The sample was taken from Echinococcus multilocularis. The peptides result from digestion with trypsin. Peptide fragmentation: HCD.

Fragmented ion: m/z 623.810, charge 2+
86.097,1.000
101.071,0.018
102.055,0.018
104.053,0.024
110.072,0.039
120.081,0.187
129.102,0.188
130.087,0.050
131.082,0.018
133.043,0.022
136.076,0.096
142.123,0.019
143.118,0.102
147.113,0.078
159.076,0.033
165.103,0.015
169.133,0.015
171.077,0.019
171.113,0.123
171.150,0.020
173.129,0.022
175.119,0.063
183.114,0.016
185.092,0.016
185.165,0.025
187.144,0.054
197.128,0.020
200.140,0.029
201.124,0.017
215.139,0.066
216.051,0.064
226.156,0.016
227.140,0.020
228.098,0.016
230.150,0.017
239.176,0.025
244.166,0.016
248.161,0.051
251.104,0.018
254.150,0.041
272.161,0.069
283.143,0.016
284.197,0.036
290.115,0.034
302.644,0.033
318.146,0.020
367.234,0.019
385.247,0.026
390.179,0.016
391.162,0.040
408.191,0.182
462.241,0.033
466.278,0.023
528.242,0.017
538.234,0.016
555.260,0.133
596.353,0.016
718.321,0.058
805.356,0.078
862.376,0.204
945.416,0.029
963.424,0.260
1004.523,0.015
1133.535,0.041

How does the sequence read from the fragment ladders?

Converting the precursor at m/z 623.810 (2+) to neutral mass gives 1245.605 Da.

The y ions, taken from the C-terminus, build up from water plus a proton (19.018):
y1 147.113: +128.095 = K
y2 248.161: +101.048 = T
y3 408.191: +160.030 = C(+57.02)
y4 555.260: +147.069 = F
y5 718.321: +163.061 = Y
y6 805.356: +87.035 = S
y7 862.376: +57.020 = G
y8 963.424: +101.048 = T
y10 1133.535: +170.111 = a gap that could be A + V, or G + L/I
Remaining mass between the last y ion and MH+: 113.08 = L/I

b-ion series, N-terminus onward, starting at 1.007 (a proton):
b2 171.113: +170.106 = a gap that could be A + V, or G + L/I
b3 284.197: +113.084 = L/I
b4 385.247: +101.050 = T

From b 171.113, y 1133.535 and the neutral mass: 57.03 = G

Matched to LGITGSYFC[Carbamidomethyl]TK, 1245.606 Da calc. The steps do not tell L from I, so the letters chosen there are not shown by the ladders.

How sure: 99%
Assignments: {"imm. L/I": 86.097, "imm. F": 120.081, "y1-H2O": 129.102, "y1-NH3": 130.087, "int TG-CO": 131.082, "imm. C(cam)": 133.043, "imm. Y": 136.076, "a2": 143.118, "y1": 147.113, "int TG": 159.076, "b2": 171.113, "int IT-CO": 187.144, "int IT-H2O": 197.128, "int IT": 215.139, "y2-H2O": 230.150, "y2": 248.161, "int SY": 251.104, "int GIT-H2O": 254.150, "int GIT": 272.161, "b3": 284.197, "b4-H2O": 367.234, "b4": 385.247, "y3-H2O": 390.179, "y3-NH3": 391.162, "y3": 408.191, "y4-NH3": 538.234, "y4": 555.260, "y5": 718.321, "y6": 805.356, "y7": 862.376, "y8-H2O": 945.416, "y8": 963.424, "y10": 1133.535}